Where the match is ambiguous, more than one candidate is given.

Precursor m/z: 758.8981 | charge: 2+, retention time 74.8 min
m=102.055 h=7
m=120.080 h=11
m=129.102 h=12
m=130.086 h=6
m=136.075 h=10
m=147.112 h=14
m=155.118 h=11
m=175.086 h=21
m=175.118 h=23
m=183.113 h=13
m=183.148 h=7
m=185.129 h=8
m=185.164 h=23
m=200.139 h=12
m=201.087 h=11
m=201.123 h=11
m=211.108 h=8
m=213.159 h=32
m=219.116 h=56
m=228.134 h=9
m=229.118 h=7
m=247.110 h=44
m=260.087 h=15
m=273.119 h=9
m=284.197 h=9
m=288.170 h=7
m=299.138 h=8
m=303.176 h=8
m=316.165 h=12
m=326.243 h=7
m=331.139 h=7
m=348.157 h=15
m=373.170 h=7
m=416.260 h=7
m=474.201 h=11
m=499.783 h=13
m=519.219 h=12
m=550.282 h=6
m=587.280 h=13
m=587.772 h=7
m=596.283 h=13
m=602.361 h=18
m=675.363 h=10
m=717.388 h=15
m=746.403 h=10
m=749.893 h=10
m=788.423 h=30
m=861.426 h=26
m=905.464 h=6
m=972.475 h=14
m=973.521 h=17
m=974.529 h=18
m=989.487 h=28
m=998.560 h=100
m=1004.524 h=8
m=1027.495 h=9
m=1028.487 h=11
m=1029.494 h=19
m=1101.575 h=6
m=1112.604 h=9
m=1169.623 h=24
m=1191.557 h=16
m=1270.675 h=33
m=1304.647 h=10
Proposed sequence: M(+15.99)VTGNPIADSVLQR
Estimated confidence: fairly confident, 90%
Modifications: oxidation on M1; Elemental formula: C63H109N19O22S; Matched intensity: 53%; Bonds covered: 10 of 13; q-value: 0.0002; Protein: non-specific serine/threonine protein kinase (AXG93_725s1170, A0A176WDV6); Position in protein: 11-24; Measured neutral mass: 1515.782 Da; Residues the ladder does not order: M1-V2, P6-I7, S10-V11
Matched peaks: 175.118 y1, 183.113 b2-CH4SO, 185.129 int IA, 185.164 int VL-CO, 201.123 int VT, 213.159 int VL, 219.116 a2, 247.110 b2, 273.119 int TGN, 303.176 y2, 348.157 b3, 373.170 int ADSV, 416.260 y3, 499.783 y9^2, 519.219 b5, 602.361 y5, 717.388 y6, 749.893 parent-H2O^2, 788.423 y7, 998.560 y9, 1112.604 y10, 1169.623 y11, 1270.675 y12

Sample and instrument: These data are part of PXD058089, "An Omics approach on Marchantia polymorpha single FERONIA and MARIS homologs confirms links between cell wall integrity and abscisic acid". The sample originates from Marchantia polymorpha. Protein digestion was performed with trypsin. Acquisition details: instrument Q Exactive Plus, fragmentation HCD.